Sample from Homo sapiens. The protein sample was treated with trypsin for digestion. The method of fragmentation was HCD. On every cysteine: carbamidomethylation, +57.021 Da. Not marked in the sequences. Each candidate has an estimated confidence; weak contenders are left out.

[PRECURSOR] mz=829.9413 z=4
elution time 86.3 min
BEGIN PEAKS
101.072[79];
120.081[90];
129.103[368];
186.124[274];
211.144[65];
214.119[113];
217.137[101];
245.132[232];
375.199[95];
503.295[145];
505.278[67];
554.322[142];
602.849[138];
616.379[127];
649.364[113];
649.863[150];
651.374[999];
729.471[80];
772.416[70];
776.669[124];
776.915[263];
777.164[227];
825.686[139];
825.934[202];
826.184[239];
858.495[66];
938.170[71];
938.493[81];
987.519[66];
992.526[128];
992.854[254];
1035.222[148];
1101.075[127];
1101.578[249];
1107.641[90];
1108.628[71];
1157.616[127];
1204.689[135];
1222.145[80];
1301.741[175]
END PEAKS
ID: NVKYELQQLEGSSDRILELDQELIKAER
Reliability: strong, 90%
Mods: none
Backbone bonds with an ion: 9 of 27
From protein: DNA repair protein RAD50 (RAD50, Q92878)
Protein positions: 459-486
Stretches of unproven order: N1-V2, E5-Q8, E10-L17, E18-L23, A26-R28
Peak labels: immonium Q = 101.07, a2 = 186.12, b2 = 214.12, y3 = 375.20, y4 = 503.30, b4 = 505.28, y5 = 616.38, prec-17^4 = 825.69, prec-17^4 isotope = 825.93, prec-17^4 2nd isotope = 826.18, y24^3 = 938.17, b17^2 = 987.52, y25^3 = 992.53, y25^3 isotope = 992.85, y26^3 = 1035.22, y19^2 = 1101.08, y19^2 isotope = 1101.58, y20^2 = 1157.62